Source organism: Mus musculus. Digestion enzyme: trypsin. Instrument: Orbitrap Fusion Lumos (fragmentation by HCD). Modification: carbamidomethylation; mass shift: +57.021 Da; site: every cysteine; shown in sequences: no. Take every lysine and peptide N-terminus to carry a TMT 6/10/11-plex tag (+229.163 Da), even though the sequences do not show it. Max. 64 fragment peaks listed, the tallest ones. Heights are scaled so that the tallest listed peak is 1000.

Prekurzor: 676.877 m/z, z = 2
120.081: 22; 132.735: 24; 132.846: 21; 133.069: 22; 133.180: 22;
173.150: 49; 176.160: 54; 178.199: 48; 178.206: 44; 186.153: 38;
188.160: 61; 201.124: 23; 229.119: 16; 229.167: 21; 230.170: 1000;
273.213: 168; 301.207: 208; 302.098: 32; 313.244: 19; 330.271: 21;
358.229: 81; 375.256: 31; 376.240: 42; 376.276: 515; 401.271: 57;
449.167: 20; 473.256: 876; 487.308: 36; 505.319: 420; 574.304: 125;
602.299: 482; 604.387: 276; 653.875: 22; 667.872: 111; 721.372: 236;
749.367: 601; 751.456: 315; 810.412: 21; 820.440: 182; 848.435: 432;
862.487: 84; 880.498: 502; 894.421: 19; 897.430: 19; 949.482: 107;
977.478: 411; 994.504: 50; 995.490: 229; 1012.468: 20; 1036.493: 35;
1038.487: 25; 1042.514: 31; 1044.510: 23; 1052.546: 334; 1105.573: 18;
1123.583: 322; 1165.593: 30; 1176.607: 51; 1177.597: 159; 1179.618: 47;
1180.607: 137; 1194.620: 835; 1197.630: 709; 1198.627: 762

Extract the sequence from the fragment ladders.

The precursor appears at m/z 676.877 with charge 2+; its neutral mass is 1351.739 Da.

The y ladder begins at 19.018 (water plus a proton) and is read from the C-terminus:
y1 376.276: +357.258 = K(+229.16)
y2 505.319: +129.043 = E
y3 604.387: +99.068 = V
y4 751.456: +147.069 = F
y5 880.498: +129.042 = E
y7 1052.546: +172.048 = possibly D + G
Subtracting the last y ion from MH+: 300.20 = A with the terminal +229.16

b ladder as read from the N-terminus, with a proton (1.007) as the base:
b1 301.207: +300.200 = A with the terminal +229.16
b2 358.229: +57.022 = G
b3 473.256: +115.027 = D
b4 602.299: +129.043 = E
b5 749.367: +147.068 = F
b6 848.435: +99.068 = V
b7 977.478: +129.043 = E
The last b ion falls 357.26 short of MH+ minus water, which corresponds to K(+229.16)

The peptide assignment is AGDEFVEK, for which the calculated mass is 1351.739 Da.

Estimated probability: 99%
Peak identities:
| m/z | ion |
|---|---|
| 376.28 | y1 |
| 505.32 | y2 |
| 604.39 | y3 |
| 751.46 | y4 |
| 880.50 | y5 |
| 1052.55 | y7 |
| 301.21 | b1 |
| 358.23 | b2 |
| 473.26 | b3 |
| 602.30 | b4 |
| 749.37 | b5 |
| 848.44 | b6 |
| 977.48 | b7 |
| 487.31 | y2-18 |
| 862.49 | y5-18 |
| 273.21 | a1 |
| 574.30 | a4 |
| 721.37 | a5 |
| 820.44 | a6 |
| 949.48 | a7 |
| 667.87 | prec-18^2+ |
| 201.12 | int VE-28 |
| 229.12 | int VE |
| 302.10 | int GDE |
| 449.17 | int GDEF |
| 120.08 | imm(F) |
| 230.17 | tag ion |